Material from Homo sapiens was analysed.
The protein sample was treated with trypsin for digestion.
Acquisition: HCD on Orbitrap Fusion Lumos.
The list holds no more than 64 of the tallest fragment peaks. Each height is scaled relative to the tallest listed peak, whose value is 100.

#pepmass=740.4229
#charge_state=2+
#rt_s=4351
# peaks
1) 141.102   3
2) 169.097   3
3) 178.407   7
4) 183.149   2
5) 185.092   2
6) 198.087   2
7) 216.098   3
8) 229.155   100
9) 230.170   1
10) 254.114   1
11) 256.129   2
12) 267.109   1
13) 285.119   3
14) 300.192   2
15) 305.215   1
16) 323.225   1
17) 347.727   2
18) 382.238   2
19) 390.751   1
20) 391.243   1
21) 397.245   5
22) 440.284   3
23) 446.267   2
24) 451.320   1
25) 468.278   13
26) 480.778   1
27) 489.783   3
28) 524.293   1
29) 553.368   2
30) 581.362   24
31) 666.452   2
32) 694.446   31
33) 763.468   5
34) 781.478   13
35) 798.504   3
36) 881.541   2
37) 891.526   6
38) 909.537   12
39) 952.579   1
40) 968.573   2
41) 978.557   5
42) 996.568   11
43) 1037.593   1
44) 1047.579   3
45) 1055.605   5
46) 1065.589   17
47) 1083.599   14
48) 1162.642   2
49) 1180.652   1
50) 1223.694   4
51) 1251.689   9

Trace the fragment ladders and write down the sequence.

The precursor m/z of 740.4229 at charge 2+ translates to a neutral mass of 1478.831 Da.

In the y series, reading runs from the C-terminus and begins at water plus a proton (19.018):
y2 229.155: +210.137 = a mass that would fit L/I + P
y3 300.192: +71.037 = A
y4 397.245: +97.053 = P
MH+ - last y ion: 1082.59 = unidentified residues

b-ion series, N-terminus onward, starting at 1.007 (a proton):
b1 468.278: +467.271 = Y with the terminal +304.21
b2 581.362: +113.084 = L/I
b3 694.446: +113.084 = L/I
b4 781.478: +87.032 = S
b5 909.537: +128.059 = Q
b6 996.568: +87.031 = S
b7 1083.599: +87.031 = S
b8 1180.652: +97.053 = P
b9 1251.689: +71.037 = A
Going from the last b ion to the whole peptide (MH+ minus water): 210.14 = a mass that would fit L/I + P

Result: [+304.2071]-YLLSQSSPA<210.137>, incomplete where a mass is shown. Each L may be isoleucine.

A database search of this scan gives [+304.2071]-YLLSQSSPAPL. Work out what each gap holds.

210.137 = PL (calculated 210.137)
Its calculated mass is 1478.831 Da, and the precursor gives 1478.831.

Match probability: 99%
Fragment matches: {"229.155": "y2", "300.192": "y3", "397.245": "y4", "468.278": "b1", "581.362": "b2", "694.446": "b3", "781.478": "b4", "909.537": "b5", "996.568": "b6", "1083.599": "b7", "1180.652": "b8", "1251.689": "b9", "763.468": "b4-H2O", "891.526": "b5-H2O", "978.557": "b6-H2O", "1065.589": "b7-H2O", "1162.642": "b8-H2O", "440.284": "a1", "553.368": "a2", "666.452": "a3", "881.541": "a5", "968.573": "a6", "1055.605": "a7", "1223.694": "a9", "141.102": "PA-CO internal", "169.097": "PA internal", "185.092": "SP internal", "198.087": "SQ-H2O internal", "216.098": "SQ internal", "256.129": "SPA internal", "305.215": "intact tag"}